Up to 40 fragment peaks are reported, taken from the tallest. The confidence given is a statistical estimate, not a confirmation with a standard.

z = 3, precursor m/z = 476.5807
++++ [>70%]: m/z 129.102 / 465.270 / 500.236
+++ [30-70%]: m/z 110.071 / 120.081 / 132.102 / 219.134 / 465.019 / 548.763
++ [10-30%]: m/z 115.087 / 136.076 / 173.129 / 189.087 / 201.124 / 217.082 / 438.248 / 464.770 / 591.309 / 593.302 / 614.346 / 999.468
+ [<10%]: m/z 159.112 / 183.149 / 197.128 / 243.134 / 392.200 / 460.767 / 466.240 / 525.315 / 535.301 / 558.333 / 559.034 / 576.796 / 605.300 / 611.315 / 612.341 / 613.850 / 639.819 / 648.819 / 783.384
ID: SEFEHRVNPLSL - strong
Formula: C63H98N18O20
Monoisotopic mass: 1426.7205 Da
Mass error: -0.1 ppm
Bonds covered: 5 of 11
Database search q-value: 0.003
Protein match: 26S proteasome non-ATPase regulatory subunit 13 (PSMD13, Q9UNM6)
Neutral mass: 1426.720 Da
Annotation: 132.10 y1; 219.13 y2; 217.08 b2; 999.47 b8; 500.24 b8++; 548.76 b9++; 605.30 b10++; 648.82 b11++; 201.12 y2-H2O; 639.82 b11-H2O++; 189.09 a2; 110.07 immonium H; 120.08 immonium F

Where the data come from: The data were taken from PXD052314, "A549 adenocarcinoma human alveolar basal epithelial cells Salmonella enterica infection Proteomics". The study's record names Escherichia coli and Homo sapiens. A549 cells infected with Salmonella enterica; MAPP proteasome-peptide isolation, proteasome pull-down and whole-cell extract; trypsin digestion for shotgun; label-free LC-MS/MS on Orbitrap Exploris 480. Recorded for this sample: strain: A549; material: cells. No protease digestion was performed before the peptides were measured. Mass spectrometer Orbitrap Exploris 480, fragmentation HCD.